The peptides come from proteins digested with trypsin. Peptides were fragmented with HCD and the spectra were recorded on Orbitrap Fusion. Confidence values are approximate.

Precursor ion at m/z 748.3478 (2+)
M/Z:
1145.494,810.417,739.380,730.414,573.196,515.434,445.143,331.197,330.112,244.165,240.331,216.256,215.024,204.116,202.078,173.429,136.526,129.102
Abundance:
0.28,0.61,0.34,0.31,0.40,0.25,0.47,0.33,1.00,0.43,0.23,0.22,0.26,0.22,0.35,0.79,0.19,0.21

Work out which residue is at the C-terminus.
Lysine, i.e. K.

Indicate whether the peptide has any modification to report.
Modified: yes (cyclisation to pyroglutamate on the N-terminus and oxidation on M3).

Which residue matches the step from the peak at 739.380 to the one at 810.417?
With a residue mass of 71.037, alanine (A) matches the gap of 71.037.

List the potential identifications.
  [Gln->pyro-Glu]-QAM[Oxidation]DQIAGGFFSPK - secure, 99%

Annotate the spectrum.
129.102 y(1)-H2O | 244.165 y(2) | 330.112 b(3) | 331.197 y(3) | 445.143 b(4) | 573.196 b(5) | 739.380 y(7) | 810.417 y(8)

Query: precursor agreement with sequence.
Theoretical m/z 748.3479; mass error -0.2 ppm.

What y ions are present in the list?
y2, y3, y7 and y8.

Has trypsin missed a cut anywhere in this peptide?
No site was missed.

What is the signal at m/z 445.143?
m/z 445.143 is assigned as b(4), that is, the first 4 residues (QAMD), charge 1+.